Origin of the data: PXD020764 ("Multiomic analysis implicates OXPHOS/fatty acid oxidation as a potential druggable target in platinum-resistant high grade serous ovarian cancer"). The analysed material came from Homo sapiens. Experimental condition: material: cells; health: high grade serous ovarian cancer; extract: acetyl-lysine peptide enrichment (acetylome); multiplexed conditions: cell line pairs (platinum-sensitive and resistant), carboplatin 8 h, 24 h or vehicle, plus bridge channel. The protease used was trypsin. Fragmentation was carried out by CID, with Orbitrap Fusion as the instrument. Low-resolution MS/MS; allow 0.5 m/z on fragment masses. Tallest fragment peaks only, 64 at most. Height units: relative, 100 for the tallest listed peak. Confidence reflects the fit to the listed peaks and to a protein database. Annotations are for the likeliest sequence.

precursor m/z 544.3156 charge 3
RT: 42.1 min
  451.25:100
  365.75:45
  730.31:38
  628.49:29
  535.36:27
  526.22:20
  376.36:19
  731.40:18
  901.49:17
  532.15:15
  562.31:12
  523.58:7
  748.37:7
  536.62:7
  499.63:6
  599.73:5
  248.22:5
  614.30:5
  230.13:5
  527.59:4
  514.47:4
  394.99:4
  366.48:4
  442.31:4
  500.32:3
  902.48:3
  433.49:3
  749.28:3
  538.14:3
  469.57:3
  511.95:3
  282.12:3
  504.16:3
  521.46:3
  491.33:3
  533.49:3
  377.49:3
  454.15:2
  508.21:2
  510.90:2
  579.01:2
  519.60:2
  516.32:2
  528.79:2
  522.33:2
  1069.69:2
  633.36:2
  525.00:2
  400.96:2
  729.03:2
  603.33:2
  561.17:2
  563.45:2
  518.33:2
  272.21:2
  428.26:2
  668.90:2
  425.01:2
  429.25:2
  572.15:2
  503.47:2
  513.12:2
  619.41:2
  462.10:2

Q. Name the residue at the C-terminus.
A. Lysine, symbol K.

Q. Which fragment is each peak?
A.
y1 +K(+229.16): 376.36
y2 +W: 562.31
y3 +A: 633.36
y4 +P: 730.31
y4++: 365.75
b3 +(+229.16)-QAS: 516.32
b4 +S: 603.33
b6 +QK(+42.01): 901.49
b8 +PA: 1069.69
b8++: 535.36
b8-H2O++: 526.22
b6++ or y5++: 451.25
b9++ or y9-H2O++: 628.49
y1 isotope: 377.49
y2 isotope: 563.45
b6 isotope: 902.48

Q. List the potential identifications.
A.
1. (+229.16)-QASSQK(+42.01)PAWK(+229.16)	confident